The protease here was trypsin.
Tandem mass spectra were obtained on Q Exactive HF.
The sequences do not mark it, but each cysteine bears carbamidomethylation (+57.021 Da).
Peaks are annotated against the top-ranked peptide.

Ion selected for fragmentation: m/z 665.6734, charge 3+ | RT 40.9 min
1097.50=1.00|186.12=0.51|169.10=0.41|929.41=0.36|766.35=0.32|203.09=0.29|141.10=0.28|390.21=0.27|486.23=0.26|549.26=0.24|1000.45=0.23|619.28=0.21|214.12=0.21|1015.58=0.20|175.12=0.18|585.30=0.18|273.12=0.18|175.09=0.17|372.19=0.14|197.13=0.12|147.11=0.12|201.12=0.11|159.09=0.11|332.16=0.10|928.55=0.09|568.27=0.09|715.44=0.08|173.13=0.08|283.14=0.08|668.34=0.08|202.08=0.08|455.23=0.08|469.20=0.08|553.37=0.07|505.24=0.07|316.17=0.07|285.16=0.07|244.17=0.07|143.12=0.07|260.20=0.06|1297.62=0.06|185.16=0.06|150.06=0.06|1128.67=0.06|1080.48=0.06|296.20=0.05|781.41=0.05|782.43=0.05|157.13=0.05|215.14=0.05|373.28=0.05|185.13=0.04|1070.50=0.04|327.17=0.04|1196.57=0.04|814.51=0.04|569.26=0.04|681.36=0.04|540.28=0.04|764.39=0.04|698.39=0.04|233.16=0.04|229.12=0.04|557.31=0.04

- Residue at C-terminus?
  Arginine [R].

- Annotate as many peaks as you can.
  m/z 175.12: y1 +R
m/z 390.21: y3 +SQ
m/z 505.24: y4 +D
m/z 619.28: y5 +N
m/z 766.35: y6 +F
m/z 929.41: y7 +Y
m/z 1000.45: y8 +A
m/z 1097.50: y9 +P
m/z 549.26: y9++
m/z 1196.57: y10 +V
m/z 1297.62: y11 +T
m/z 214.12: b2 +NV
m/z 486.23: b5 +SNA
m/z 585.30: b6 +V
m/z 1080.48: y9-NH3
m/z 283.14: b3-H2O
m/z 469.20: b5-NH3
m/z 568.27: b6-NH3
m/z 681.36: b7-NH3
m/z 186.12: a2
m/z 557.31: a6
m/z 141.10: int PA-CO
m/z 169.10: int PA
m/z 173.13: int TV-CO
m/z 197.13: int VP
m/z 201.12: int TV
m/z 202.08: int SN
m/z 215.14: int IT
m/z 273.12: int SNA
m/z 285.16: int NAV
m/z 332.16: int PAY
m/z 372.19: int VSNA

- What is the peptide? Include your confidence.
  NVSNAVITVPAYFNDSQR (99%)

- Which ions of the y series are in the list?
  y1, y3, y4, y5, y6, y7, y8, y9, y10 and y11.

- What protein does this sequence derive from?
  Heat shock 70 kDa protein cognate 4 (Q6WAW3, Locusta migratoria), residues 138 to 155; number of other genes with the same peptide: 1.